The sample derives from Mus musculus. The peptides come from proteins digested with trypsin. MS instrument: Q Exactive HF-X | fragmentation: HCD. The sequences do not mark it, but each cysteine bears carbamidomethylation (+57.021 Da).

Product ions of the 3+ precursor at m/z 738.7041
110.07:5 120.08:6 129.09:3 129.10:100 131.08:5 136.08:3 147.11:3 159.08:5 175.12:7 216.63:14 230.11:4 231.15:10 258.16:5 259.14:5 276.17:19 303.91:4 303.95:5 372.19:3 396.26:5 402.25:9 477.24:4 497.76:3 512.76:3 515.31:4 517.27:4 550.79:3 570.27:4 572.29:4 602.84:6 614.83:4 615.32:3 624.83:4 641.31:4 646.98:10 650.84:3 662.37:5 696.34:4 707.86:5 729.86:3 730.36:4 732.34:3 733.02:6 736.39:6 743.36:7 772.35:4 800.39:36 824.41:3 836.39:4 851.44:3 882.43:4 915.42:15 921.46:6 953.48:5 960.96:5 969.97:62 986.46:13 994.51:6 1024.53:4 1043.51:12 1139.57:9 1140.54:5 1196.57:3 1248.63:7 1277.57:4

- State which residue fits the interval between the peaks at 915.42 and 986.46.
  The distance between the peaks is 71.04, which fits the residue mass of alanine (A), 71.04.

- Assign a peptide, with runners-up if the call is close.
    KFPGIKHEYQAN[Deamidated]GPEDLNR (0.99)

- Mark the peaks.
  m/z 110.07: imm(H)
m/z 120.08: imm(F)
m/z 136.08: imm(Y)
m/z 175.12: y1
m/z 258.16: b2-H2O
m/z 259.14: y4^2+
m/z 276.17: b2
m/z 372.19: y6^2+
m/z 396.26: int(PGIK)
m/z 402.25: y3
m/z 517.27: y4
m/z 550.79: b9^2+
m/z 614.83: b10^2+
m/z 646.98: y17^3+
m/z 662.37: int(PGIKHE)
m/z 707.86: b12^2+
m/z 733.02: p-NH3^3+
m/z 743.36: y6
m/z 772.35: y13^2+
m/z 800.39: y7
m/z 836.39: y14^2+
m/z 915.42: y8
m/z 921.46: y16^2+
m/z 960.96: y17-H2O^2+
m/z 969.97: y17^2+
m/z 986.46: y9
m/z 1043.51: y18^2+
m/z 1277.57: y11